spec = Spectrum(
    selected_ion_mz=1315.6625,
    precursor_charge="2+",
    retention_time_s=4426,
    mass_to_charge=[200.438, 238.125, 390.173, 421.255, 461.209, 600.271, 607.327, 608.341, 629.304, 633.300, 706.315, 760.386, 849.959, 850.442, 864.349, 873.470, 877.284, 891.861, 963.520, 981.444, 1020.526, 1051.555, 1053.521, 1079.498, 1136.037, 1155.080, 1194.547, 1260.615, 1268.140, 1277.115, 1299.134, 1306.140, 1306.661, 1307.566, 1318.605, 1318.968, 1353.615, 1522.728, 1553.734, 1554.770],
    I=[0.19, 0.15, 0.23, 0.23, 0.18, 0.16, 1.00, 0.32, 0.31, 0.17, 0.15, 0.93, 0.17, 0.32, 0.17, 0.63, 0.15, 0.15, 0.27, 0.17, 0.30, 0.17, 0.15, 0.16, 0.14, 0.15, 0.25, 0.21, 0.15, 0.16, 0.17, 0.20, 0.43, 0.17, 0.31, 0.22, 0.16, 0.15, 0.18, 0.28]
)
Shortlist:
1. (cam)-NAFASVILFGTNNSSSISGVWVFR - 40%
What each peak is:
| m/z | ion |
|---|---|
| 607.327 | y4 |
| 760.386 | b7 |
| 873.470 | b8 |
| 1306.661 | prec-H2O^2 |
| 850.442 | y7 |
| 629.304 | b6-H2O |
| 1020.526 | b9 |
| 963.520 | y8 |
| 421.255 | y3 |
| 390.173 | b3 |
| 461.209 | b4 |
| 1553.734 | y14 |

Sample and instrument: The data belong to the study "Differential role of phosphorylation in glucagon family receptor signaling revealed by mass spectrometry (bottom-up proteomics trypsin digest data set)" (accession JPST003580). Source species: Homo sapiens. Sample details: strain: FreeStyle 293-F; material: cells; treatment: vehicle (DMSO); time: 10 min. Digest: trypsin.